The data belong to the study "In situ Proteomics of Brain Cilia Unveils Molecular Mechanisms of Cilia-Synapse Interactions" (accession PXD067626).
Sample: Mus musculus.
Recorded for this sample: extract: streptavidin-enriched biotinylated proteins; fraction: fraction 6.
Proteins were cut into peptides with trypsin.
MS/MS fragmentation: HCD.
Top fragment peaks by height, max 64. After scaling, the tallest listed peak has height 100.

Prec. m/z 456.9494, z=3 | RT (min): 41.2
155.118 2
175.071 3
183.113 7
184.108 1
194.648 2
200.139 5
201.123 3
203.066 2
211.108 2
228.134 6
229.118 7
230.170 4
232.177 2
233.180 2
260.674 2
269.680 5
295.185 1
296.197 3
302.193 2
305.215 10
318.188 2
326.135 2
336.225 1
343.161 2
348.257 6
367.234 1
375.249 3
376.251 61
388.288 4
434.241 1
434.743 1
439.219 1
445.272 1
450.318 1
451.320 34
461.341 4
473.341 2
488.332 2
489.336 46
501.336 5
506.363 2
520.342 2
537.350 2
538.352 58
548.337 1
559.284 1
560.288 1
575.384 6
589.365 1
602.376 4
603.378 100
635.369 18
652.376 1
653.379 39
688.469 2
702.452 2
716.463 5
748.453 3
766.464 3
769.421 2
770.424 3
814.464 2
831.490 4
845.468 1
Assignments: y1+ +K[+304.2071] = 451.320, y2+ +S = 538.352, y2++ = 269.680, y3+ +D = 653.379, y4+ +L = 766.464, b1+ +[+304.2071]-A = 376.251, b2+ +I = 489.336, b3+ +N = 603.378, b4+ +L = 716.463, b5+ +D = 831.490, y2-H2O+ = 520.342, y2-H2O++ = 260.674, y3-H2O+ = 635.369, y3-H2O++ = 318.188, y4-H2O+ = 748.453, b5-NH3+ = 814.464, a1+ = 348.257, a2+ = 461.341, a3+ = 575.384, a4+ = 688.469, int DS-CO = 175.071, int IN-CO = 200.139, int LD-CO = 201.123, int DS = 203.066, int IN = 228.134, int LD = 229.118, int NLD = 343.161, tag ion = 305.215
Candidate peptides:
1. [+304.2071]-AINLDSK[+304.2071] (99%)
Theoretical neutral mass: 1367.8270 Da
Share of listed intensity explained: 86%
Bond coverage: 6 of 6
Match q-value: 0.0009
Protein match: Regulator of G-protein signaling 7 (Rgs7, O54829)
Residues: 396-402
Species: Mus musculus
Observed mass: 1367.826 Da
Specificity: one end was not made by the enzyme
Stretches of unproven order: none